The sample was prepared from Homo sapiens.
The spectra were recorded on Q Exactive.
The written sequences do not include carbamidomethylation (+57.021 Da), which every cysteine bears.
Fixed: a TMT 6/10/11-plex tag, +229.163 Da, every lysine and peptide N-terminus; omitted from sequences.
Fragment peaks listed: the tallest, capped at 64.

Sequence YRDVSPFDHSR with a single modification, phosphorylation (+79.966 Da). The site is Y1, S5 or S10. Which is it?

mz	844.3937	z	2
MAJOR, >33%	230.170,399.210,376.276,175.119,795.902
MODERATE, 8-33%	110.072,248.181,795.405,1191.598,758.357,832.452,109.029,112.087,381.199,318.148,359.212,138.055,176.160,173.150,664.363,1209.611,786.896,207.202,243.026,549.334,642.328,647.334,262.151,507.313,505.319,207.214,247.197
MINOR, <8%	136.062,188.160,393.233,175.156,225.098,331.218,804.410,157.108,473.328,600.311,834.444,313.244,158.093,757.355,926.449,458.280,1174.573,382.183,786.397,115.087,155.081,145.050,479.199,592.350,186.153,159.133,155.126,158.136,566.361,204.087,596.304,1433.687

S5 carries the modification: YRDVS(ph)PFDHSR. ion(s): b(1) at 393.233, b(2) at 549.334 and b(3) at 664.363 | fits: S5 | does not fit: Y1. y(2) at 262.151, y(3) at 399.210 and y(6) at 758.357 can be matched with the modification on S5, but not with it on S10.

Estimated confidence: 99%
Fragment matches:
H immonium	110.072
R-NH3 immonium	112.087
y(1)-H2O	157.108
y(1)-NH3	158.093
y(1)	175.119
whole tag	230.170
y(2)	262.151
y(3)-H2O	381.199
y(3)-NH3	382.183
b(1)	393.233
y(3)	399.210
b(2)	549.334
b(8)-H3PO4++	596.304
b(3)-NH3	647.334
b(3)	664.363
y(6)	758.357
prec-H3PO4++	795.405
prec-H3PO4++ iso1	795.902
b(5)-H3PO4	832.452
y(8)-H3PO4	926.449
b(8)-H3PO4	1191.598